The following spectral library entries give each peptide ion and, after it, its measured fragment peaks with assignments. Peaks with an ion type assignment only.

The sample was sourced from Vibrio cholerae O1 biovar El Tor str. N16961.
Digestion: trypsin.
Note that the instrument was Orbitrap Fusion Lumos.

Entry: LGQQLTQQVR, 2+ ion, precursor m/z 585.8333
(101.071, 29) = imm Q
(171.112, 17) = b2+
(175.119, 48) = y1+
(274.187, 15) = y2+
(299.172, 21) = b3+
(491.774, 25) = y8-H2O++
(513.281, 15) = y4-NH3+
(530.305, 18) = y4+
(631.355, 100) = y5+
(744.439, 78) = y6+
(855.470, 16) = y7-NH3+
(872.495, 60) = y7+
(1057.581, 18) = y9+
Estimated confidence: 0.99